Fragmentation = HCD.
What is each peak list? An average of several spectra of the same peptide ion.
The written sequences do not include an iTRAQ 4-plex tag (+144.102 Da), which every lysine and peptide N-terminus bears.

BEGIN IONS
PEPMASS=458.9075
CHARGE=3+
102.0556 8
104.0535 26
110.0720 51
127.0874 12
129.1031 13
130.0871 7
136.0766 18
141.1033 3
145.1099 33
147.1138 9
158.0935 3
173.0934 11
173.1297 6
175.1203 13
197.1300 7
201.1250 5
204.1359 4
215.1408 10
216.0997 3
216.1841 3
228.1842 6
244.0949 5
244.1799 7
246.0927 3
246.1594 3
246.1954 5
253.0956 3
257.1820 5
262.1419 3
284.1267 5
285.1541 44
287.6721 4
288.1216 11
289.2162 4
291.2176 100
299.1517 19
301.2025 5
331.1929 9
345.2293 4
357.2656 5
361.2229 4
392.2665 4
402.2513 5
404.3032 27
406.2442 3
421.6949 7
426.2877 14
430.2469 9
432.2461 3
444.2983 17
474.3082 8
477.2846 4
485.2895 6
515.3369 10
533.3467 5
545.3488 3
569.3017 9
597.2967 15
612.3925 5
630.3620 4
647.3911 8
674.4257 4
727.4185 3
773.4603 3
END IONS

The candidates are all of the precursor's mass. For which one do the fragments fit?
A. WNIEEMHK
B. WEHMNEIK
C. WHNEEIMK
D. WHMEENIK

It's B: WEHMNEIK.

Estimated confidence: almost certain
Interpreted peaks:
mz,ion
291.22,y_1
404.30,y_2
533.35,y_3
647.39,y_4
331.19,b_1
597.30,b_3
299.15,b_3++
421.69,b_5++
515.34,y_3-H2O
630.36,y_4-NH3
569.30,a_3
216.10,int(NE-CO)
244.09,int(NE)
246.09,int(MN)
102.06,immonium E
104.05,immonium M
110.07,immonium H
145.11,whole tag